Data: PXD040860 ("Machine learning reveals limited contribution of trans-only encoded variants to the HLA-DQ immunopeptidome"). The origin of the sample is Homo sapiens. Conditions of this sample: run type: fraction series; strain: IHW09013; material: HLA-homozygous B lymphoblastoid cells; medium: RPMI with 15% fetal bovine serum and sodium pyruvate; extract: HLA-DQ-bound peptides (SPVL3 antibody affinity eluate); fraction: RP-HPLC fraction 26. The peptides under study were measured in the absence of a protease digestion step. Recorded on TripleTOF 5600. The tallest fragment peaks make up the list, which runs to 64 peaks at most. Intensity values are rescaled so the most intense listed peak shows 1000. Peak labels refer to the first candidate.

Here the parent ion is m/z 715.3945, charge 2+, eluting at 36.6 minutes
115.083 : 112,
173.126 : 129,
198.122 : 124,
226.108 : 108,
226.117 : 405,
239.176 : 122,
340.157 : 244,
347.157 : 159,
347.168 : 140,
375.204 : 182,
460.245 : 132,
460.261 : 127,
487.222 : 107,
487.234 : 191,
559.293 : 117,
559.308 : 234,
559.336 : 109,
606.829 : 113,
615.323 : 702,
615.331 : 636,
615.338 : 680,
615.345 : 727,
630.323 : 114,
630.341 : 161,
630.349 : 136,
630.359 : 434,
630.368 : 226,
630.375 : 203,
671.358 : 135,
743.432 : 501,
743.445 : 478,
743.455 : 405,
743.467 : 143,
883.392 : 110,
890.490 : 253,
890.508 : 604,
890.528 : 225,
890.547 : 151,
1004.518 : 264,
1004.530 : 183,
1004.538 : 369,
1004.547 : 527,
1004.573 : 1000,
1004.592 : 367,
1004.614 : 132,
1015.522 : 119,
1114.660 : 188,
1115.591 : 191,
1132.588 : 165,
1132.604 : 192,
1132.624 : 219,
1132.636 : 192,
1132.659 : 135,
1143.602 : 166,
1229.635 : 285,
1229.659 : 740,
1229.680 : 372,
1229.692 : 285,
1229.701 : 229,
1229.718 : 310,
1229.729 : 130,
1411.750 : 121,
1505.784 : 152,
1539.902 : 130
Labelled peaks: 347.168 = y3 +RGD; 460.245 = y4 +L; 559.308 = y5 +V; 630.359 = y6 +A; 743.445 = y7 +L; 890.508 = y8 +F; 1004.547 = y9 +N; 1132.604 = y10 +Q; 1229.659 = y11 +P; 615.338 = y11++; 1115.591 = y10-NH3; 606.829 = y11-NH3++; 173.126 = a2; 340.157 = internal-PQN; 375.204 = internal-NFL; 487.234 = internal-PQNF; 671.358 = internal-PQNFLA
Peptide candidates:
1. VTPQNFLAVLRGD	0.99
Molecular formula: C64H104N18O19
Calculated mass: 1428.7725 Da
Precursor error: +1.4 ppm
Bond coverage: 9 of 12
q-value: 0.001
Organism: Homo sapiens
Measured neutral mass: 1428.774 Da
Stretches of unproven order: V1-T2, R11-D13